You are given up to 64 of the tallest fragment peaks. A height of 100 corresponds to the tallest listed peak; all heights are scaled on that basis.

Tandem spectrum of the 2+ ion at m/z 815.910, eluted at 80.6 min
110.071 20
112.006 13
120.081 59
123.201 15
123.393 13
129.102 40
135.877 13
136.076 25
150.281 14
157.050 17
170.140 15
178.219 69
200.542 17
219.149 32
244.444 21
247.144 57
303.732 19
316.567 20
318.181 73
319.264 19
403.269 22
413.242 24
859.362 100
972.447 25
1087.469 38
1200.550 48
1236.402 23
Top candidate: FVAILDLPEGEHQY
ID confidence: probable
Modified residues: none
Chemical formula: C76H111N17O23
Calculated monoisotopic mass: 1629.8039 Da
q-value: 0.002
Order taken from the database: F1-V2, P8-Y14
Peak assignments: {"859.362": "y7", "972.447": "y8", "1087.469": "y9", "1200.550": "y10", "247.144": "b2", "318.181": "b3", "219.149": "a2", "413.242": "int AILD", "110.071": "immonium H", "120.081": "immonium F", "136.076": "immonium Y"}

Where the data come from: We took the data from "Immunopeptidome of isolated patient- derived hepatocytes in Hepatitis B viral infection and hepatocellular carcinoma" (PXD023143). organism=Homo sapiens. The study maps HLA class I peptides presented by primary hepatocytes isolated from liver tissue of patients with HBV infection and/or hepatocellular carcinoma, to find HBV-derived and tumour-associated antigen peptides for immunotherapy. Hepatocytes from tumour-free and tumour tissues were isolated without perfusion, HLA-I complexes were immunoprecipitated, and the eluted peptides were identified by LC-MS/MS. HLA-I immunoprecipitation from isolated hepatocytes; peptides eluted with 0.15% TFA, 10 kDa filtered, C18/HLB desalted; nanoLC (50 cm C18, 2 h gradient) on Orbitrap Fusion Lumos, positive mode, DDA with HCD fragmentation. Sample conditions: extract: HLA-I bound peptides (immunoprecipitation). The peptides were not produced by a protease digestion step. Acquisition: HCD on Orbitrap Fusion Lumos.